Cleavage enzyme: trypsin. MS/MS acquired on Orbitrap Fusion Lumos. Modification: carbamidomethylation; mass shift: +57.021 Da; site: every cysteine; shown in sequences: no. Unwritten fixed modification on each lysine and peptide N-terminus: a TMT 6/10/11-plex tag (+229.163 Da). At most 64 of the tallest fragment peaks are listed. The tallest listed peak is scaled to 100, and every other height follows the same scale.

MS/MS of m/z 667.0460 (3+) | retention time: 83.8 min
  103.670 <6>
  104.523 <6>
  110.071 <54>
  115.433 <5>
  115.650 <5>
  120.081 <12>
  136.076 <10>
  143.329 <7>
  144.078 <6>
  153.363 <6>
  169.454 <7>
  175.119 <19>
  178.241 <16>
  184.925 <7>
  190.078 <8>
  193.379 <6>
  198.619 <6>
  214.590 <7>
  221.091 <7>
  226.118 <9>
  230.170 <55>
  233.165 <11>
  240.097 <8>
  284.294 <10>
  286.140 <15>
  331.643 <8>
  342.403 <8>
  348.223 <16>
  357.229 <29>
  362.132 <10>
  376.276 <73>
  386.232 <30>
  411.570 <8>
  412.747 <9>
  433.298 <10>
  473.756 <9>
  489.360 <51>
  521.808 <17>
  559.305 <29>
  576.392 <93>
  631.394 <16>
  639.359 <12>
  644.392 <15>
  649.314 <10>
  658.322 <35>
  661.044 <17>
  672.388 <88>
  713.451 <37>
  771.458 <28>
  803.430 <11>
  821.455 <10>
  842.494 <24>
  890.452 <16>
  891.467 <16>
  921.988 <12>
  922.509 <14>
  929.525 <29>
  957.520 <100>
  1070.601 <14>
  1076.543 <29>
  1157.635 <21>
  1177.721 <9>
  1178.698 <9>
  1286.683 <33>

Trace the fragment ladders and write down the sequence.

Precursor neutral mass is 1998.116 Da (m/z 667.0460, charge state 3+).

From a start of water plus a proton (19.018), the y ions read from the C-terminal end:
y1 376.276: +357.258 = K(+229.16)
y2 489.360: +113.084 = L/I
y3 576.392: +87.032 = S
y4 713.451: +137.059 = H
y6 929.525: +216.074 = perhaps D + T, or E + S (order unknown)
Last y ion to whole peptide (MH+): 1069.60 = a stretch of undetermined residues

b ions: N-terminus first, starting mass one proton (1.007):
b(n) 559.305: +558.298 = a stretch of undetermined residues
b(n) 672.388: +113.083 = L/I
b(n) 771.458: +99.070 = V
b(n) 842.494: +71.036 = A
b(n) 957.520: +115.026 = D
b(n) 1070.601: +113.081 = L/I
b(n) 1157.635: +87.034 = S
b(n) 1286.683: +129.048 = E

These steps get as far as [558.298 Da]LVADLSEHSLK, leaving the gaps open. Read L as L or I.

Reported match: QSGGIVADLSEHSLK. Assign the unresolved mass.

Gap 558.298 -> [TMT6plex]-QSGG (558.296)
Whole peptide: calculated 1998.115 Da, measured 1998.116.

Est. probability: 0.99
Fragment matches: imm. H at 110.071 | cleaved tag at 230.170 | int. VAD at 286.140 | y4-H2O 2+ at 348.223 | y4 2+ at 357.229 | y1 at 376.276 | y5-H2O 2+ at 412.747 | y2 at 489.360 | y7 2+ at 521.808 | b4 at 559.305 | y3 at 576.392 | a5 at 644.392 | precursor-H2O 3+ at 661.044 | b5 at 672.388 | y4 at 713.451 | b6 at 771.458 | b14-H2O 2+ at 803.430 | y14 2+ at 821.455 | b7 at 842.494 | y6 at 929.525 | b8 at 957.520 | b9 at 1070.601 | b10 at 1157.635 | b11 at 1286.683